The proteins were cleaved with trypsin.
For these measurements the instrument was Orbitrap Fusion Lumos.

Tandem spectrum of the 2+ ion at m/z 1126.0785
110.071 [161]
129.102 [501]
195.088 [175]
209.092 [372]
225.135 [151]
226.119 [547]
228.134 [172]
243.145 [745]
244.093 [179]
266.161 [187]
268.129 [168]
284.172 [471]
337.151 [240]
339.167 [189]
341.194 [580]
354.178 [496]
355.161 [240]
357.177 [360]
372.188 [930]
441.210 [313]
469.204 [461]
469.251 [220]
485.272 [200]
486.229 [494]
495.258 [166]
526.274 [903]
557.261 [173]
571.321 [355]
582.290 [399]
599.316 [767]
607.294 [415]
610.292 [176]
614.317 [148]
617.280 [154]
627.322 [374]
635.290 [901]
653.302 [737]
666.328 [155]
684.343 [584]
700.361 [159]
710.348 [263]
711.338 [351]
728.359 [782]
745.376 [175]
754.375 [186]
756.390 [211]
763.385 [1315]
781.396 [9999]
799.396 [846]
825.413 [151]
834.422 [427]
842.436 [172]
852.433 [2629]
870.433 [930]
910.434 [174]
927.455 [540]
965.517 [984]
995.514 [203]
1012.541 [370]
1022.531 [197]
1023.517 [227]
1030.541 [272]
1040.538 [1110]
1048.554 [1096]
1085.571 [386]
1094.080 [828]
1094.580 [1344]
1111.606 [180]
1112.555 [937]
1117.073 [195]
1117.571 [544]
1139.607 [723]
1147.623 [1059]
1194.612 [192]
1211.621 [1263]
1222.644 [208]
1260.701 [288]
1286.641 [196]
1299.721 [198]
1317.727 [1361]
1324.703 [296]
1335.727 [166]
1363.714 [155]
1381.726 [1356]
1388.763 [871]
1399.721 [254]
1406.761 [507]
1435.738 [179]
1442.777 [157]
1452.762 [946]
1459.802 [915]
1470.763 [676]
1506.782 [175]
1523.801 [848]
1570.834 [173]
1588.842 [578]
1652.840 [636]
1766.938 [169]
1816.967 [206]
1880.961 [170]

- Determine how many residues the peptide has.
  22 residues long.

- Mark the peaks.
  284.172  y(2)+ +HK
341.194  y(3)+ +G
469.251  y(4)+ +Q
526.274  y(5)+ +G
627.322  y(6)+ +T
684.343  y(7)+ +G
781.396  y(8)+ +P
852.433  y(9)+ +A
965.517  y(10)+ +L
1112.555  y(11)+ +M[+15.9949]
1211.621  y(12)+ +V
1324.703  y(13)+ +I
1381.726  y(14)+ +G
1452.762  y(15)+ +A
1523.801  y(16)+ +A
1652.840  y(17)+ +E
243.145  b(2)+ +NK
372.188  b(3)+ +E
486.229  b(4)+ +N
599.316  b(5)+ +L
728.359  b(6)+ +E
799.396  b(7)+ +A
870.433  b(8)+ +A
927.455  b(9)+ +G
1040.538  b(10)+ +I
1139.607  b(11)+ +V
1286.641  b(12)+ +M[+15.9949]
1399.721  b(13)+ +L
700.361  b(13)++
1470.763  b(14)+ +A
129.102  y(1)-H2O+
266.161  y(2)-H2O+
610.292  y(6)-NH3+
666.328  y(7)-H2O+
763.385  y(8)-H2O+
834.422  y(9)-H2O+
1048.554  y(11)-CH4SO+
1147.623  y(12)-CH4SO+
1260.701  y(13)-CH4SO+
1317.727  y(14)-CH4SO+
1363.714  y(14)-H2O+
1388.763  y(15)-CH4SO+
1435.738  y(15)-NH3+
1459.802  y(16)-CH4SO+
1506.782  y(16)-NH3+
1588.842  y(17)-CH4SO+
225.135  b(2)-H2O+
226.119  b(2)-NH3+
354.178  b(3)-H2O+
355.161  b(3)-NH3+
469.204  b(4)-NH3+
582.290  b(5)-NH3+
710.348  b(6)-H2O+
711.338  b(6)-NH3+
910.434  b(9)-NH3+
1022.531  b(10)-H2O+
1023.517  b(10)-NH3+
1222.644  b(12)-CH4SO+
1335.727  b(13)-CH4SO+
1406.761  b(14)-CH4SO+
571.321  a(5)+
842.436  a(8)+
1012.541  a(10)+
1111.606  a(11)+
1442.777  a(14)+
1094.080  p-CH4SO++
1117.073  p-H2O++
1117.571  p-NH3++
195.088  int(GH)
228.134  int(NL)
244.093  int(EN)
339.167  int(ENL-H2O)
357.177  int(ENL)
441.210  int(PGTGQ)
485.272  int(KENL)
110.071  H immonium
1094.580  p-CH4SO++ isotope

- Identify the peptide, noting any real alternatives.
  NKENLEAAGIVM[+15.9949]LAPGTGQGHK
Estimated confidence: 0.99